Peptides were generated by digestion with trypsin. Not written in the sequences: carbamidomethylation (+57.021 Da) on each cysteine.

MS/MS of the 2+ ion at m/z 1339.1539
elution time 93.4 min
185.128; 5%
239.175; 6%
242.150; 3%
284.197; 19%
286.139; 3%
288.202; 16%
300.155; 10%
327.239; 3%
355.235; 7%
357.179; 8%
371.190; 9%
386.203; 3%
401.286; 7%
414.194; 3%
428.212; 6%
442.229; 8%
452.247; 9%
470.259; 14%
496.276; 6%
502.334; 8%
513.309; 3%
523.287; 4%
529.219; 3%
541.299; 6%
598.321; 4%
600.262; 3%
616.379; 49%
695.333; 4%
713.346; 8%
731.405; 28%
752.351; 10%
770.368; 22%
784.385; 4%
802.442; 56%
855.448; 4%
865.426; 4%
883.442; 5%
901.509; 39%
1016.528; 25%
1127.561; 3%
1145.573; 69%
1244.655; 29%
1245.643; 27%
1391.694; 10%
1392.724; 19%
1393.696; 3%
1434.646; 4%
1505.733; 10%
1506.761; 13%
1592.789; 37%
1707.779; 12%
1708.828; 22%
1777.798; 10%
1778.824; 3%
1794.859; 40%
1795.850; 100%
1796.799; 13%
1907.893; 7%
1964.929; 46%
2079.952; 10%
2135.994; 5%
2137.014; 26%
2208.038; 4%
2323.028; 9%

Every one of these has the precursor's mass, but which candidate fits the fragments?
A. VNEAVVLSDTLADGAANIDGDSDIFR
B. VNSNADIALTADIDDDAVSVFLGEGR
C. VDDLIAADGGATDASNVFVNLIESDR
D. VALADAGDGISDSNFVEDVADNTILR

Select D (VALADAGDGISDSNFVEDVADNTILR).

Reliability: very high
Peak identities: {"185.128": "AL internal", "284.197": "b3", "286.139": "DGI internal", "288.202": "y2", "300.155": "LAD internal", "327.239": "a4", "355.235": "b4", "371.190": "ALAD internal", "401.286": "y3", "452.247": "b5-H2O", "470.259": "b5", "502.334": "y4", "523.287": "b6-H2O", "541.299": "b6", "598.321": "b7", "616.379": "y5", "695.333": "b8-H2O", "713.346": "b8", "731.405": "y6", "752.351": "b9-H2O", "770.368": "b9", "802.442": "y7", "865.426": "b10-H2O", "883.442": "b10", "901.509": "y8", "1016.528": "y9", "1127.561": "y10-H2O", "1145.573": "y10", "1244.655": "y11", "1391.694": "y12", "1505.733": "y13", "1592.789": "y14", "1777.798": "y16-NH3", "1794.859": "y16", "1964.929": "y18", "2079.952": "y19", "2137.014": "y20", "2208.038": "y21", "2323.028": "y22"}